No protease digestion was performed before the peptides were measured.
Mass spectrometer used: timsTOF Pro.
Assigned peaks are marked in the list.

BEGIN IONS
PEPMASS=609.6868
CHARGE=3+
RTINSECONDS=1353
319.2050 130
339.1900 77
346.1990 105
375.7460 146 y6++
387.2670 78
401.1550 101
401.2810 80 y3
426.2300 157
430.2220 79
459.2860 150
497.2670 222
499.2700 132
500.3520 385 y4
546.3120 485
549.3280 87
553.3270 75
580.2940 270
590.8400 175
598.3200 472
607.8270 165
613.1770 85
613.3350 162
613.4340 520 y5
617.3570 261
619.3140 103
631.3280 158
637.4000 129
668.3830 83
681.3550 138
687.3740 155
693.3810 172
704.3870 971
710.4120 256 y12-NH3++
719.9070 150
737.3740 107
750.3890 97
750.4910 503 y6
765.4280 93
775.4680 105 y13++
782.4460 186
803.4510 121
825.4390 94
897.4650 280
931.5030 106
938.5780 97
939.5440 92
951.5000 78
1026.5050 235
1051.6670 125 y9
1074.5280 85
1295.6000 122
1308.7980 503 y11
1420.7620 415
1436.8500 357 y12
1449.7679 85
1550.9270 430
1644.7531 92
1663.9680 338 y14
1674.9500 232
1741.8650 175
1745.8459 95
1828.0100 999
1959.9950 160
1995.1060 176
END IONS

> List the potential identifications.
YNIQKESTLHLVLRL, confident

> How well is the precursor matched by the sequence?
Referenced to the computed m/z of 609.6877, the error is -1.6 ppm.

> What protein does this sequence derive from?
Ubiquitin-ribosomal protein eS31 fusion protein (Rps27a, P62983), residues 59 to 73; it is shared, with other genes numbering 4.

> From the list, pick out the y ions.
y3, y4, y5, y6, y9, y11, y12, y13 and y14.

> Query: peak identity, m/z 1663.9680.
The peak at m/z 1663.9680 belongs to y14, i.e. the last 14 residues (NIQKESTLHLVLRL), charge 1+.